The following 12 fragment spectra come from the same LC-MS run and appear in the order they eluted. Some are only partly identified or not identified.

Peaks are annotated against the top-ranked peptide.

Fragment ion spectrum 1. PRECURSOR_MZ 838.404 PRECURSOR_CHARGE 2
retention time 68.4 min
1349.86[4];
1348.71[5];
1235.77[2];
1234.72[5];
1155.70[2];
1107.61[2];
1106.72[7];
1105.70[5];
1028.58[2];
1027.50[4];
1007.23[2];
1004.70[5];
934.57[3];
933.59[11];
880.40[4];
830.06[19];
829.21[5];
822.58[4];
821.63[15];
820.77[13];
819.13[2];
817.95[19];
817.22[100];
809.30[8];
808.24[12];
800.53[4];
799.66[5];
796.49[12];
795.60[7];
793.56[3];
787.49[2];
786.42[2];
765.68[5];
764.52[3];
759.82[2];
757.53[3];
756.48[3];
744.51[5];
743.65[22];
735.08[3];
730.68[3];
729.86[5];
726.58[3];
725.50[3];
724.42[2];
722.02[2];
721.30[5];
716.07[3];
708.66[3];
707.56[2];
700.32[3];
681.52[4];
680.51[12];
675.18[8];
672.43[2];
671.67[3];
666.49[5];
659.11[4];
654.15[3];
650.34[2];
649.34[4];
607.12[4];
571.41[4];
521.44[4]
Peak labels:
521.44 y5
796.49 y7
933.59 y8
1004.70 y9
1105.70 y10
1234.72 y11
1348.71 y12
743.65 y13^2+
571.41 b4
880.40 b7
1027.50 b8
1155.70 b9
680.51 b11^2+
934.57 y8 isotope
1028.58 b8 isotope
1235.77 y11 isotope
1349.86 y12 isotope
Interpretation: (carb)-FHNETAHFQGFVAK [fairly high, 85%]
Calculated monoisotopic mass: 1674.7903 Da | Protein: Putative monooxygenase YcnE (ycnE, P94425)

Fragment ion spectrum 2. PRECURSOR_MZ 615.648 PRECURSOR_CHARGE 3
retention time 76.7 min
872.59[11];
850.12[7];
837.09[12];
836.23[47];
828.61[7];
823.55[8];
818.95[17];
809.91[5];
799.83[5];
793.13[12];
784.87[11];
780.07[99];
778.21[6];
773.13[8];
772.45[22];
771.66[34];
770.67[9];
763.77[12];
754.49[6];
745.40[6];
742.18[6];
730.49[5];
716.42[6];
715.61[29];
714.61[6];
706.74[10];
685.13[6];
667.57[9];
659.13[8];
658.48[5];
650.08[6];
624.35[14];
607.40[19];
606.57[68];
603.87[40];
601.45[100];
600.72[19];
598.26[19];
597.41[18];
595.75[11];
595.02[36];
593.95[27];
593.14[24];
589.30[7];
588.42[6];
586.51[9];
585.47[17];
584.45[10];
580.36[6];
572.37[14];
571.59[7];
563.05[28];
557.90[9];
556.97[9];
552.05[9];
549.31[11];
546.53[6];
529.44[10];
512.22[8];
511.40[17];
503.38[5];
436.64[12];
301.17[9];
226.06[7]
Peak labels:
511.40 y4
624.35 y5
771.66 y6
872.59 y7
593.95 y10^2+
667.57 y11^2+
780.07 y13^2+
850.12 b14^2+
606.57 y5-H2O
754.49 y6-NH3
607.40 y5-H2O isotope
Interpretation: (carb)-DKPQFQGETFIHNLK [medium, 65%]; alternatively DK(carb)PQFQGETFIHNLK [very low, 20%]
The site of the modification is ambiguous.
Protein: Uncharacterized oxidoreductase YccK (yccK, P46905)

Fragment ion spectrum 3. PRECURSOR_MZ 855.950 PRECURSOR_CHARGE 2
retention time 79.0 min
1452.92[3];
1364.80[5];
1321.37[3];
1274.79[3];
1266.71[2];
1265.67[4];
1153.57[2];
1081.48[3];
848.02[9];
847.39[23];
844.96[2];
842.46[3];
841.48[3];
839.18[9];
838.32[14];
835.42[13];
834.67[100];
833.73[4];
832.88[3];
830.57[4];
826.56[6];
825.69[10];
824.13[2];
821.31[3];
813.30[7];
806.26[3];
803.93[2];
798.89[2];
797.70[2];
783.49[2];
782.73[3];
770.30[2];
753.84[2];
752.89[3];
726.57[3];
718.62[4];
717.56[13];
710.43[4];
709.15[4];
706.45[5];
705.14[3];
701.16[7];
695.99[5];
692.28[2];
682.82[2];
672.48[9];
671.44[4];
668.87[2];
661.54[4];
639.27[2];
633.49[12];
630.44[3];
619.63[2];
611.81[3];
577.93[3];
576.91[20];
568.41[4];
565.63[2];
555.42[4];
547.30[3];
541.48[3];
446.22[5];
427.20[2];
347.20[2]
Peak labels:
347.20 y3
446.22 y4
630.44 y6
1081.48 b9
576.91 b10^2+
1265.67 b11
633.49 b11^2+
1364.80 b12
717.56 b13-H2O^2+
1266.71 b11 isotope
Interpretation: (carb)-GPAHNREFEAIVSLK [medium, 75%]

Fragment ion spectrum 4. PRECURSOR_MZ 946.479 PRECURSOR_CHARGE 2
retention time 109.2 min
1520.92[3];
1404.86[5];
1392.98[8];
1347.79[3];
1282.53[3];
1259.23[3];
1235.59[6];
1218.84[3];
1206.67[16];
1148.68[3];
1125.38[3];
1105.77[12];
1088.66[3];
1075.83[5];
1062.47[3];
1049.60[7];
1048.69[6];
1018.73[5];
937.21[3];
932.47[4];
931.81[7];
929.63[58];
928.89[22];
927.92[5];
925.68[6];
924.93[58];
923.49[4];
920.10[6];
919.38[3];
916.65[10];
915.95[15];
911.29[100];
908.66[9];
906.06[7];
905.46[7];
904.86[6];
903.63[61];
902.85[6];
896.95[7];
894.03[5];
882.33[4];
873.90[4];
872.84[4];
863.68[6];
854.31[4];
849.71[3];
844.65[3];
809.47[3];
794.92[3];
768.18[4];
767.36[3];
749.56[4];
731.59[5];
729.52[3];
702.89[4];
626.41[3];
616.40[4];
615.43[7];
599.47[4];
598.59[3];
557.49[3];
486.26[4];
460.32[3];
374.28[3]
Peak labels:
731.59 y5
844.65 y6
931.81 y7
1018.73 y8
1105.77 y9
1206.67 y10
1392.98 y11
1520.92 y12
1048.69 b9
1347.79 b11
1088.66 y9-NH3
Interpretation: WANQWTSSSLWKNLK(carb) [very low, 35%]

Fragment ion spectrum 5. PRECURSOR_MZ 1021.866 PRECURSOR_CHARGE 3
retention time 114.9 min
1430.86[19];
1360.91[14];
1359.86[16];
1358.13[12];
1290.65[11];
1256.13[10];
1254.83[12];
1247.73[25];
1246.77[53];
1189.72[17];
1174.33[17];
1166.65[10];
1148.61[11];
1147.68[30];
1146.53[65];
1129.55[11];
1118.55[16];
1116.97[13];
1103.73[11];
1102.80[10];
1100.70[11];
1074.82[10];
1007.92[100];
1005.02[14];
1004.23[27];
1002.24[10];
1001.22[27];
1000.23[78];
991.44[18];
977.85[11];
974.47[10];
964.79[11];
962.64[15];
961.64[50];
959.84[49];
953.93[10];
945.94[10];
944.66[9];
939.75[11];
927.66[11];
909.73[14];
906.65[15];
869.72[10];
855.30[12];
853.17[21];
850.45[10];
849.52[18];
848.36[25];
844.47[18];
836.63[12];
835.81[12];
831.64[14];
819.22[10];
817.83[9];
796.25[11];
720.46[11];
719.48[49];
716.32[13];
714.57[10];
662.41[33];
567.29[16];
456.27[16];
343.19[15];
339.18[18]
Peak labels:
662.41 y6
719.48 y7
961.64 y9
1074.82 y10
1189.72 y11
1246.77 y12
1359.86 y13
1430.86 y14
959.84 y18^2+
1116.97 y21^2+
1146.53 b9
853.17 b14^2+
909.73 b15^2+
1000.23 y19-H2O^2+
1129.55 b9-NH3
1118.55 a9
720.46 y7 isotope
962.64 y9 isotope
1147.68 b9 isotope
1247.73 y12 isotope
1360.91 y13 isotope
Interpretation: (carb)-TDKQC(cam)RTNVPNIYAIGDIIEGPPLAHK [very low, 20%]; alternatively TDK(carb)QC(cam)RTNVPNIYAIGDIIEGPPLAHK [very low, 15%]
The site of the modification is ambiguous.

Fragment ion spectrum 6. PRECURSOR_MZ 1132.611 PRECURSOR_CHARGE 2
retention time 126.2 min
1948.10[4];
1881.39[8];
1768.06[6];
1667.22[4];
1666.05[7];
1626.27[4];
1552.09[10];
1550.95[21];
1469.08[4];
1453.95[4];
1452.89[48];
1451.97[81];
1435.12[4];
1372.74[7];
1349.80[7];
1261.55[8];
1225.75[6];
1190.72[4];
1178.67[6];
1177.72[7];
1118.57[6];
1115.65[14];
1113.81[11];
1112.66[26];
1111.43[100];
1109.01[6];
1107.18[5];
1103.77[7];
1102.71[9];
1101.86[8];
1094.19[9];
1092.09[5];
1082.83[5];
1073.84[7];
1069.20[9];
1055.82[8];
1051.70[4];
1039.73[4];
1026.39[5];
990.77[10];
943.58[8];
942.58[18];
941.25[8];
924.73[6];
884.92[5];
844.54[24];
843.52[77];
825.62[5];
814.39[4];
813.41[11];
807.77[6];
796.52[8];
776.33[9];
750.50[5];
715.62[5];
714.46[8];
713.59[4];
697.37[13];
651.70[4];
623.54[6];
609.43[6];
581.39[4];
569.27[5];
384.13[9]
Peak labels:
843.52 y8
942.58 y9
1055.82 y10
1225.75 y12
1451.97 y14
1550.95 y15
776.33 y15^2+
1666.05 y16
941.25 y18^2+
990.77 y19^2+
1026.39 y20^2+
1082.83 y21^2+
384.13 b4
714.46 b7
813.41 b8
1039.73 b10
825.62 y8-H2O
924.73 y9-H2O
581.39 b6-H2O
697.37 b7-NH3
796.52 b8-NH3
814.39 b8 isotope
844.54 y8 isotope
943.58 y9 isotope
1452.89 y14 isotope
1552.09 y15 isotope
1667.22 y16 isotope
Interpretation: (carb)-GLAVNTDVPEIGIVPGELGDKK [fairly high, 85%]
Calculated monoisotopic mass: 2263.2060 Da | Protein: Penicillin-binding protein 3 (pbpC, P42971)

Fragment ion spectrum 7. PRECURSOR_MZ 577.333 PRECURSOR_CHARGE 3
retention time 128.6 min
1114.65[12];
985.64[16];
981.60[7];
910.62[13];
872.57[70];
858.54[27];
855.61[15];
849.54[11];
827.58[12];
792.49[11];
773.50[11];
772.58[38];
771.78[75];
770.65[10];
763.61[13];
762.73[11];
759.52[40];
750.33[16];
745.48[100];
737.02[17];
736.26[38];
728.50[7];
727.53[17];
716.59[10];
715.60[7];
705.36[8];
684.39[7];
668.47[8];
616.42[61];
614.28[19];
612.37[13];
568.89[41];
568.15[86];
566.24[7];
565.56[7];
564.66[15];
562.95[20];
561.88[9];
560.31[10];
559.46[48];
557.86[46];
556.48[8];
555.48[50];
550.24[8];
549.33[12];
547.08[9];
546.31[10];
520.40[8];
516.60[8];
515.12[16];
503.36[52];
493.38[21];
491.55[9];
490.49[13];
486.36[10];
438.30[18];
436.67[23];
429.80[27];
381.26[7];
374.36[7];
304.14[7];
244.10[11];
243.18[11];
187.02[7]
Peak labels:
374.36 y3
503.36 y4
616.42 y5
745.48 y6
858.54 y7
429.80 y7^2+
612.37 b5
872.57 b7
436.67 b7^2+
985.64 b8
493.38 b8^2+
1114.65 b9
557.86 b9^2+
614.28 b10^2+
736.26 b12^2+
792.49 b13^2+
486.36 y8^2+ or y4-NH3
759.52 b6 or y12^2+
Interpretation: VLNNK(carb)FLIELENLK [low, 50%]; alternatively (carb)-VLNNKFLIELENLK [very low, 35%]
The site of the modification is ambiguous.
Protein: Global transcriptional regulator CodY (codY, P39779)

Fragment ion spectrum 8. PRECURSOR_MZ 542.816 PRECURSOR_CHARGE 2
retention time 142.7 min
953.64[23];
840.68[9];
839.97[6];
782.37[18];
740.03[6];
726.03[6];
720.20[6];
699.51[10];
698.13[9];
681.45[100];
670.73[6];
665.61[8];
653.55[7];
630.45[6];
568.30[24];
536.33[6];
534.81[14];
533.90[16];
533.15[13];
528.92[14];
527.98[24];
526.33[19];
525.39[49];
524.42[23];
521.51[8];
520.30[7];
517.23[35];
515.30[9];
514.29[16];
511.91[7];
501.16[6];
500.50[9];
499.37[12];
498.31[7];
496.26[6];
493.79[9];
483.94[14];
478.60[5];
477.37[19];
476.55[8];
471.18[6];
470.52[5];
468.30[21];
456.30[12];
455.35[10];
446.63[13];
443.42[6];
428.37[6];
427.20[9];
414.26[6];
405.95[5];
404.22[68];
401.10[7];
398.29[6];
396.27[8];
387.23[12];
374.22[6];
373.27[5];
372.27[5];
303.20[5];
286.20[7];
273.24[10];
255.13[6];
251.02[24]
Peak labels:
303.20 y2
404.22 y3
517.23 y4
630.45 y5
372.27 y6^2+
840.68 y7
455.35 b4
568.30 b5
681.45 b6
782.37 b7
953.64 b8
286.20 y2-NH3
387.23 y3-NH3
499.37 y4-H2O
533.90 precursor-H2O^2+
Interpretation: DEPIILTK(carb)L [fairly high, 90%]
Calculated monoisotopic mass: 1083.6176 Da | Protein: Methionine aminopeptidase 2 (mapB, O34484)

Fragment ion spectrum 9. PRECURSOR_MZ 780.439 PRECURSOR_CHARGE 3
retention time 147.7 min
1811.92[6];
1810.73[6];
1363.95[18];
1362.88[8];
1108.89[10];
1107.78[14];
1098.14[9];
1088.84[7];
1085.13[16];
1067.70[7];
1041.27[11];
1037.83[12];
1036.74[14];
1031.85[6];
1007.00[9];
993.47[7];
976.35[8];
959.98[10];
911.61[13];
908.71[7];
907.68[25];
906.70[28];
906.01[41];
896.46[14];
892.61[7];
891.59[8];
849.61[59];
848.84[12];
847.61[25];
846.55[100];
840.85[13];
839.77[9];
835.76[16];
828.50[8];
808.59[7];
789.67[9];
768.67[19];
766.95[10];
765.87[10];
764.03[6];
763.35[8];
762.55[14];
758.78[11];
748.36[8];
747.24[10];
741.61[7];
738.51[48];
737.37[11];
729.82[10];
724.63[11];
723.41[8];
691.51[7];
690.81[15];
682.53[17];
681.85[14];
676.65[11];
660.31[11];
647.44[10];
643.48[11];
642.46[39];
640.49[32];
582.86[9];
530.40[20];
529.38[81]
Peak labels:
529.38 y5
642.46 y6
789.67 y7
846.55 y8
640.49 b5
808.59 b7
1036.74 b9
1107.78 b10
582.86 b11^2+
647.44 b12^2+
849.61 b16^2+
906.01 b17^2+
828.50 y8-H2O
1362.88 b13-H2O
681.85 b13-H2O^2+
738.51 b14-H2O^2+
1031.85 b20-H2O^2+
690.81 b13^2+ or y20^3+
530.40 y5 isotope
643.48 y6 isotope
847.61 y8 isotope
1037.83 b9 isotope
1108.89 b10 isotope
Interpretation: (carb)-IILTRPAVEAGESLGFLPGDLK [medium, 70%]

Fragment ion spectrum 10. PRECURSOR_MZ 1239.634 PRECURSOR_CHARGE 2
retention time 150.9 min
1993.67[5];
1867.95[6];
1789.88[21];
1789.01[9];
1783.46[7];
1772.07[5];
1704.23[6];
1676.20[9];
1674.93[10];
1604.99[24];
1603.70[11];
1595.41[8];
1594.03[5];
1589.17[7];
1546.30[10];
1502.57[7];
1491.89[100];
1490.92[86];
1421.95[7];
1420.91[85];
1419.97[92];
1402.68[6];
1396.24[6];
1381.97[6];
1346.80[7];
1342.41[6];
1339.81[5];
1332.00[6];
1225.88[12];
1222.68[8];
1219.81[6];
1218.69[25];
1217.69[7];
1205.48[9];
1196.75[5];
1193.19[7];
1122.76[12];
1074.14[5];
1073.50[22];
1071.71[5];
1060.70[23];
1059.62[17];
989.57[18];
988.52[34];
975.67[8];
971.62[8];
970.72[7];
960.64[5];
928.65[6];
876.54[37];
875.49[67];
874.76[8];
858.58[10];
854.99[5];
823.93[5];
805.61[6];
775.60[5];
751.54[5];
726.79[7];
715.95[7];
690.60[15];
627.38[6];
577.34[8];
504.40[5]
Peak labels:
504.40 y4
775.60 y7
975.67 y9
1122.76 y10
1419.97 y13
1490.92 y14
1603.70 y15
1674.93 y16
1789.01 y17
1073.50 y20^2+
577.34 b4
690.60 b5
875.49 b7
988.52 b8
1059.62 b9
1402.68 y13-NH3
1772.07 y17-NH3
858.58 b7-NH3
970.72 b8-H2O
971.62 b8-NH3
1339.81 b12-NH3
960.64 a8
876.54 b7 isotope
989.57 b8 isotope
1420.91 y13 isotope
Interpretation: (cam)-IYDQLNAIAPTVFAESLAGNWK [medium, 70%]

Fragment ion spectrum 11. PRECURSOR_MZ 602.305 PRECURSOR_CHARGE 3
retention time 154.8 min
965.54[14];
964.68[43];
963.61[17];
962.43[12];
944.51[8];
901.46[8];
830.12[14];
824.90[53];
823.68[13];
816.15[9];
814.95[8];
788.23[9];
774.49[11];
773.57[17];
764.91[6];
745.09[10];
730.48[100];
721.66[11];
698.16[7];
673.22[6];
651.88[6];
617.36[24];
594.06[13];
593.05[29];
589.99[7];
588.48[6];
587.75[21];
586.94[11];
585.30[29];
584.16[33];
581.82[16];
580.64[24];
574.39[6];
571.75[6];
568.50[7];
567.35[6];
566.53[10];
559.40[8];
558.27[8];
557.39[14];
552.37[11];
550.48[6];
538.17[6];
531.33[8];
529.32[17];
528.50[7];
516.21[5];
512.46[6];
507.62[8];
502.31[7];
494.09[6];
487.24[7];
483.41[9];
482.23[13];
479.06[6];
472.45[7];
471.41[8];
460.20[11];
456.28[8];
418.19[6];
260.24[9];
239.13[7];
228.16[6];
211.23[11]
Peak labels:
260.24 y2
502.31 y4
617.36 y5
730.48 y6
745.09 y13^2+
824.90 y14^2+
673.22 b5
962.43 b8
773.57 b13^2+
830.12 b14^2+
816.15 y14-H2O^2+
944.51 b8-H2O
529.32 b9-H2O^2+
Interpretation: (carb)-IC(cam)DQISDSILDEILK [medium, 80%]

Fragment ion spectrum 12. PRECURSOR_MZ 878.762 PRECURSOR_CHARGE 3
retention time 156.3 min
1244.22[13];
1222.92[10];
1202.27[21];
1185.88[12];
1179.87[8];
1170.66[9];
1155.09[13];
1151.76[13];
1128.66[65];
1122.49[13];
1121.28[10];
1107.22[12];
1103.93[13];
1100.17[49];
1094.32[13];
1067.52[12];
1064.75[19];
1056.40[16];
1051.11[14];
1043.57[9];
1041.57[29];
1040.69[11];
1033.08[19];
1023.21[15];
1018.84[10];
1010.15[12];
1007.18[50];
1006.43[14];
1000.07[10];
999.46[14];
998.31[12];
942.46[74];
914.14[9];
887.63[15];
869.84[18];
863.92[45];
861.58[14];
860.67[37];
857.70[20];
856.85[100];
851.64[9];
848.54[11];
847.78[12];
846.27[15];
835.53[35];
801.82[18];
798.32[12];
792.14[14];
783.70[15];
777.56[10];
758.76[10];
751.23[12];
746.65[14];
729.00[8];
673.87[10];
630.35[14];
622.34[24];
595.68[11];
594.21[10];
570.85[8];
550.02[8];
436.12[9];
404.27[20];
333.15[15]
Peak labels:
333.15 y3
404.27 y4
630.35 y6
999.46 y9
856.85 y16^2+
914.14 y17^2+
942.46 y18^2+
1007.18 y19^2+
1100.17 y20^2+
1128.66 y21^2+
1202.27 y22^2+
436.12 b4
622.34 b5
751.23 b6
1151.76 b21^2+
1107.22 b20-H2O^2+
Interpretation: (carb)-STFGWEGDDGLGEQLIQQILAGEK [fairly high, 85%]
Calculated monoisotopic mass: 2633.2609 Da | Protein: Uncharacterized protein YhfF (yhfF, O07604)

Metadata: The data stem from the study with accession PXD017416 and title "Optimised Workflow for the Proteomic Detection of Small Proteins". The sample was sourced from Bacillus subtilis subsp. subtilis str. 168. The sample: strain: 168 trp+; material: cells; extract: Lys-C digest; method: LTQ Orbitrap Elite, CID. Fragmentation method: CID. Fragment masses are of low resolution, good to about 0.5 m/z.